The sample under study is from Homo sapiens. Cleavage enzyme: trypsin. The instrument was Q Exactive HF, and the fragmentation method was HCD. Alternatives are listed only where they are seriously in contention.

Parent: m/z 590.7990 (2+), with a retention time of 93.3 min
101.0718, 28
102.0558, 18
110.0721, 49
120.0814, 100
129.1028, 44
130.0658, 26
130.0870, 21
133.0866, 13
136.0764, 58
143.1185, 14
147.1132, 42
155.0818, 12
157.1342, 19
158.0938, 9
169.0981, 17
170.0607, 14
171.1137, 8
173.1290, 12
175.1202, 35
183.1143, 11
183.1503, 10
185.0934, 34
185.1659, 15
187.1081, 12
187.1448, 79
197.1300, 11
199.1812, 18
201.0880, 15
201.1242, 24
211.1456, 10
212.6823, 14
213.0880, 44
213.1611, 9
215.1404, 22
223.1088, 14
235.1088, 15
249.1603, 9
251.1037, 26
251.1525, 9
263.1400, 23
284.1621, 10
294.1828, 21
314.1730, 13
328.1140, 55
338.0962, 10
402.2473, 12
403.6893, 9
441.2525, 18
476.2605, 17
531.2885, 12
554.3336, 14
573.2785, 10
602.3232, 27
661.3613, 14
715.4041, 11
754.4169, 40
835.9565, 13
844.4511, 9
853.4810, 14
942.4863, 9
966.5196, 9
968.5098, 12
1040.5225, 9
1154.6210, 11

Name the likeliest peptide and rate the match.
{"DPDVAELFFK": "almost certain"}

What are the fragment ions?
* 102.06 = imm(E)
* 120.08 = imm(F)
* 129.10 = y1-H2O
* 130.09 = y1-NH3
* 147.11 = y1
* 185.09 = a2
* 213.09 = b2
* 294.18 = y2
* 314.17 = int AEL
* 328.11 = b3
* 441.25 = y3
* 554.33 = y4
* 754.42 = y6
* 853.48 = y7
* 968.51 = y8

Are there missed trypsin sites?
Missed sites: 0.

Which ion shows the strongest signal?
Peak at m/z 120.0814, assigned imm(F): the immonium ion of phenylalanine.

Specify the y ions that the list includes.
y1, y2, y3, y4, y6, y7 and y8.

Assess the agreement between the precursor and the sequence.
Theory gives m/z 590.7979; the error is then +1.9 ppm.